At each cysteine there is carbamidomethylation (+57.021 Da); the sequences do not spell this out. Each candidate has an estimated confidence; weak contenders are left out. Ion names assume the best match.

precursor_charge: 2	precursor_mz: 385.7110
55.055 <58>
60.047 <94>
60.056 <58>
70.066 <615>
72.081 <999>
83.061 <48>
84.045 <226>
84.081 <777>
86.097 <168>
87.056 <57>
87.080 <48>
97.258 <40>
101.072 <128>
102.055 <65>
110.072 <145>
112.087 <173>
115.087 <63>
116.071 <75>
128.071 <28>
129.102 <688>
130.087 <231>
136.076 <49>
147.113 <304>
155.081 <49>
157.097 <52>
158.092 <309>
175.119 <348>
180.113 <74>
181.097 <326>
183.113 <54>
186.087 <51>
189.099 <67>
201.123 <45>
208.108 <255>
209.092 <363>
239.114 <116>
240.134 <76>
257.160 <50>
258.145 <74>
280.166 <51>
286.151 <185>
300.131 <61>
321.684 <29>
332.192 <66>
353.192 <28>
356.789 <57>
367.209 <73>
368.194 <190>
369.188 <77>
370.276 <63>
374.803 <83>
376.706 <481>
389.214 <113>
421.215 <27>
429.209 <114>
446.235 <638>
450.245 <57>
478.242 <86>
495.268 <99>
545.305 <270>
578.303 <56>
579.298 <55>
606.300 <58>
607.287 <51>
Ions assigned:
  70.07 Imm-P
  72.08 Imm-V
  84.05 Imm-Q-NH3
  84.08 Imm-K-NH3
  101.07 a1
  129.10 y1-H2O
  130.09 y1-NH3
  147.11 y1
  157.10 internal-VG
  158.09 internal-GQ-CO
  186.09 internal-GQ
  208.11 b2-H2O
  209.09 b2-NH3
  257.16 y2-H2O
  258.15 y2-NH3
  300.13 internal-GGGQ
  321.68 y7^2
  332.19 y3
  368.19 internal-PVGGG
  376.71 precursor-H2O^2
  389.21 y4
  421.22 b5-H2O
  429.21 y5-NH3
  446.24 y5
  478.24 b6-H2O
  545.31 y6
  606.30 b7-H2O
  607.29 b7-NH3
Possible identities:
1. QPVGGGQK 99%
Modifications: none; Chemical formula: C32H55N11O11; Error: -1.0 ppm; Bond coverage: 6 of 7; Protein match: Nucleolar and coiled-body phosphoprotein 1 (NOLC1, Q14978); Taxon: Homo sapiens; Residues the ladder does not order: G6-Q7

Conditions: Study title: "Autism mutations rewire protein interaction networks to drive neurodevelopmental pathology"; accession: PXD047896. Sampled organism(s): Homo sapiens. Strep-tag affinity purification on MagStrep beads (KingFisher), on-bead reduction, alkylation and trypsin digestion, C18 desalting; NPC lysates processed by SP3 with Lys-C/trypsin; label-free LC-MS/MS on Orbitrap Fusion Lumos. Sample conditions: method: Orbitrap Fusion Lumos, label-free. Peptides were generated by digestion with trypsin. Dissociation method: HCD.